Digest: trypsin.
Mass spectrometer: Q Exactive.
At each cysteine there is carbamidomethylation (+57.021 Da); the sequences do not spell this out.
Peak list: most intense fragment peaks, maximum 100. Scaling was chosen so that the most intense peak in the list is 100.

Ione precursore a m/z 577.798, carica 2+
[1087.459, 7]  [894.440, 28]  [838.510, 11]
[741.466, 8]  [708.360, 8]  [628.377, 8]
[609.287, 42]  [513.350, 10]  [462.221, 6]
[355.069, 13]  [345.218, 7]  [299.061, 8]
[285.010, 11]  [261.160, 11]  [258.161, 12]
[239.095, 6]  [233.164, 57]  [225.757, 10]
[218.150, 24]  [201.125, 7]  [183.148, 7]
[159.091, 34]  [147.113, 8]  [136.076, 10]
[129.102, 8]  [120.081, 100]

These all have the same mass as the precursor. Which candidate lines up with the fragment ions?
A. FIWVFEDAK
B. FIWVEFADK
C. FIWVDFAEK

A fits best. The matched b and y ions number 7 for A, 5 for B and 5 for C.

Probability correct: 99%
Peak assignments: F immonium (120.081), y1-H2O (129.102), y1 (147.113), W immonium (159.091), y2-NH3 (201.125), y2 (218.150), a2 (233.164), b2 (261.160), y4 (462.221), y5 (609.287), y6 (708.360), y7 (894.440)